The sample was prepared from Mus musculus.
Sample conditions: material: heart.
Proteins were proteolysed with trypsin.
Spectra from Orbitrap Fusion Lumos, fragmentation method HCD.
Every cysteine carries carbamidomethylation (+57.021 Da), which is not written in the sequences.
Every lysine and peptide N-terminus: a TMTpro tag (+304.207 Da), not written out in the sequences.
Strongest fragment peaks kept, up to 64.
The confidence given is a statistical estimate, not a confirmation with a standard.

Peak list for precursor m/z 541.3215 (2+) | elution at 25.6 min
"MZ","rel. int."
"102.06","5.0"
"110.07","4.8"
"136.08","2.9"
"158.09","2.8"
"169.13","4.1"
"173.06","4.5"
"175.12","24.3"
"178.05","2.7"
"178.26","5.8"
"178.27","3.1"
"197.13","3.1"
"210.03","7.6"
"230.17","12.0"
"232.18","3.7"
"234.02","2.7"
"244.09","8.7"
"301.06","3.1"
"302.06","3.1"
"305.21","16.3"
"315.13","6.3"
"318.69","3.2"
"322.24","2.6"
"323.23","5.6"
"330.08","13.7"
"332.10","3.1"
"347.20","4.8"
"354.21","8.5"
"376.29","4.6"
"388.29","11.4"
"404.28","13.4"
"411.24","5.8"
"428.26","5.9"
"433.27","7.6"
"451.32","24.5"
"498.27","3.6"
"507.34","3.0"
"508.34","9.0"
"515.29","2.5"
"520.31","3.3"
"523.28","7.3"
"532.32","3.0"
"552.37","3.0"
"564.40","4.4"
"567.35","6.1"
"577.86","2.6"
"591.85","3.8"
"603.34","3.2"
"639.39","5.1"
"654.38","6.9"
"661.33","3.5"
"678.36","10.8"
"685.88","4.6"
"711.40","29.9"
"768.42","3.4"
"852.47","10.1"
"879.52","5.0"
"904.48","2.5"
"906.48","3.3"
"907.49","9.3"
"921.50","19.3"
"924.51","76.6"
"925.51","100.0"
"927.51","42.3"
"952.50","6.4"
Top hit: VYSGPVR
Chance of being right: 0.99
Mods: only the fixed ones; Chemical formula: C43[13C]7H81N11[15N]2O13; Monoisotopic mass: 1080.6252 Da; Precursor error: +3.0 ppm; Share of listed intensity explained: 24%; Precursor neutral mass: 1080.628 Da; Order taken from the database: P5-V6
Peak assignments: 136.08 Imm-Y; 158.09 y1-NH3; 175.12 y1; 305.21 cleaved tag; 354.21 y3-NH3; 376.29 a1; 404.28 b1; 411.24 y4-NH3; 428.26 y4; 498.27 y5-NH3; 515.29 y5; 532.32 p-H2O^2+; 567.35 b2; 654.38 b3; 661.33 y6-NH3; 678.36 y6; 711.40 b4